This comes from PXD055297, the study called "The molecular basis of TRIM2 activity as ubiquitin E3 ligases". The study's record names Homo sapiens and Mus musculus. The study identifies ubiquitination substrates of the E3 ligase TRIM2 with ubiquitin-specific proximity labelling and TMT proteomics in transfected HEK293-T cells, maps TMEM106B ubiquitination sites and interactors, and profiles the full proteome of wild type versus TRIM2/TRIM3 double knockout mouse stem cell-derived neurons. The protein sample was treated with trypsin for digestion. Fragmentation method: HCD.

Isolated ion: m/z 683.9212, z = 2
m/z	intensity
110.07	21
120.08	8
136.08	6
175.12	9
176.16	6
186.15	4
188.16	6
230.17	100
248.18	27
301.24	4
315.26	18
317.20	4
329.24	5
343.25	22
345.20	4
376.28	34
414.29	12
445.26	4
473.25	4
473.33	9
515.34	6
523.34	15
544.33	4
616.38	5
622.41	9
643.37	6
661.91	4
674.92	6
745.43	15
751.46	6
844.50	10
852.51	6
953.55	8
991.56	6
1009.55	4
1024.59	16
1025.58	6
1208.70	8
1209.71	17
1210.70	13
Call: [+229.1629]-IATTEVFK[+229.1629]
Probability: 99%
Formula: C58[13C]8H109N11[15N]2O17
Calculated monoisotopic mass: 1365.8273 Da
Precursor error: +0.4 ppm
Share of listed intensity explained: 64%
Bond coverage: 7 of 7
Neutral mass: 1365.828 Da
Stretches of unproven order: none
What each peak is:
y1 376.28
y2 523.34
y3 622.41
y4 751.46
y5 852.51
y6 953.55
y7 1024.59
b1 343.25
b2 414.29
b3 515.34
b4 616.38
b5 745.43
b6 844.50
b7 991.56
a1 315.26
p-H2O^2 674.92
imm(F) 120.08
tag ion 230.17